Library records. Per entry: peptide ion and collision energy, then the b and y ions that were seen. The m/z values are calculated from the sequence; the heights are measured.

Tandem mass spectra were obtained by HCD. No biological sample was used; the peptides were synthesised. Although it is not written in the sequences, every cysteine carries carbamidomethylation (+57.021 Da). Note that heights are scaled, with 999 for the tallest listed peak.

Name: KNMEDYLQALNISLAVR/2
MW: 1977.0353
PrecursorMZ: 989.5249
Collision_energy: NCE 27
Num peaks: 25
175.1190 465 y1
243.1452 169 b2
274.1874 75 y2
345.2245 212 y3
374.1856 150 b3
458.3085 142 y4
503.2282 268 b4
545.3406 593 y5
618.2552 679 b5
658.4246 171 y6
772.4676 625 y7
781.3185 214 b6
885.5516 522 y8
894.4026 503 b7
925.4775 110 y16++
956.5887 989 y9
1022.4612 306 b8
1084.6473 999 y10
1093.4983 223 b9
1197.7313 497 y11
1206.5823 189 b10
1320.6252 94 b11
1360.7947 359 y12
1433.7094 91 b12
1475.8217 134 y13

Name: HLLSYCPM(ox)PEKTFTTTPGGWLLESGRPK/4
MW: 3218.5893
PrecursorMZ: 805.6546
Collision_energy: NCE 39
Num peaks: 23
147.1128 236 y1
153.1009 58 y4+++
244.1656 306 y2
251.1503 952 b2
272.6637 50 y5++
364.2343 178 b3
436.2102 53 b7++
451.2664 152 b4
457.2881 165 y4
544.3202 674 y5
614.3297 158 b5
659.3582 83 y18+++
673.3628 758 y6
737.3469 61 b12++
774.3604 441 b6
774.3625 441 b20+++
786.4468 999 y7
899.5309 444 y8
1018.4485 146 b8
1085.6102 74 y9
1142.6317 127 y10
1199.6531 140 y11
1296.7059 335 y12

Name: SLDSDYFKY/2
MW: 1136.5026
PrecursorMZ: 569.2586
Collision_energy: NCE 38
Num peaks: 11
182.0812 138 y1
201.1234 676 b2
310.1761 999 y2
316.1503 169 b3
457.2445 249 y3
518.2093 26 b5
620.3079 104 y4
681.2726 16 b6
735.3348 45 y5
822.3668 109 y6
937.3938 355 y7

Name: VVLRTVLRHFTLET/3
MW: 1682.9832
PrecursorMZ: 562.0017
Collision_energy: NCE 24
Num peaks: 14
120.0655 325 y1
199.1441 9 b2
249.1081 64 y2
362.1922 18 y3
463.2399 10 y4
469.3189 21 b8++
537.8484 46 b9++
610.3083 6 y5
611.3826 89 b10++
661.9064 281 b11++
718.4484 633 b12++
743.4304 39 y12++
782.9697 999 b13++
792.9647 22 y13++

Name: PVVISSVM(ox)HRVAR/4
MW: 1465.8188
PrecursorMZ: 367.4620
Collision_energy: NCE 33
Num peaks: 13
175.1190 530 y1
197.1284 999 b2
213.4664 52 y5+++
246.1561 66 y2
296.1969 726 b3
319.6959 327 y5++
345.2245 109 y3
393.2136 441 y6++
409.2809 147 b4
442.7478 271 y7++
486.2638 517 y8++
529.7798 518 y9++
586.3218 380 y10++

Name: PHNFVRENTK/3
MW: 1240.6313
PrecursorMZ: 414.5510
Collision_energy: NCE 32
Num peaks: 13
147.1128 522 y1
235.1190 965 b2
248.1605 128 y2
376.2036 139 b6++
447.2456 161 y7++
497.7463 191 b8++
504.2671 734 y8++
548.2701 174 b9++
572.7965 999 y9++
647.3471 153 y5
746.4155 139 y6
893.4839 373 y7
1007.5269 573 y8

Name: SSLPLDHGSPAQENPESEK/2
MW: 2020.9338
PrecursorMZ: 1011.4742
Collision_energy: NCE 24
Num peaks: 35
147.1128 31 y1
276.1554 33 y2
363.1874 141 y3
385.2082 24 b4
492.2300 16 y4
498.2922 29 b5
589.2828 302 y5
613.3192 73 b6
703.3257 124 y6
705.3182 159 y13++
717.3364 14 b14++
750.3781 187 b7
762.8317 64 y14++
807.3995 70 b8
830.3841 24 b16++
832.3683 60 y7
867.9001 999 y16++
894.4316 279 b9
924.4421 146 y17++
938.4214 47 b18++
960.4269 46 y8
967.9581 29 y18++
1062.5215 49 b11
1128.5167 304 y10
1190.5801 43 b12
1215.5488 96 y11
1272.5702 267 y12
1319.6227 89 b13
1409.6292 146 y13
1433.6655 198 b14
1524.6561 55 y14
1659.7609 57 b16
1734.7930 22 y16
1746.7930 18 b17
1875.8356 16 b18

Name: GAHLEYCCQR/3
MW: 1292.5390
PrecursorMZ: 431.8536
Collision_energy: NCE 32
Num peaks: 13
129.0659 124 b2
175.1190 237 y1
232.1077 34 y3++
266.1248 296 b3
303.1775 290 y2
312.1230 81 y4++
336.1610 59 b6++
379.2088 170 b4
463.2082 999 y3
508.2514 501 b5
623.2388 479 y4
671.3148 236 b6
786.3022 36 y5

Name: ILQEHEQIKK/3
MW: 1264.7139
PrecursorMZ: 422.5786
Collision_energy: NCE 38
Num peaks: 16
147.1128 999 y1
227.1754 134 b2
275.2078 711 y2
355.2340 22 b3
388.2918 162 y3
391.7296 233 y6++
456.2509 45 y7++
516.3504 228 y4
520.2802 36 y8++
576.8222 108 y9++
645.3930 353 y5
750.3781 27 b6
782.4519 385 y6
878.4366 119 b7
911.4945 270 y7
1039.5531 30 y8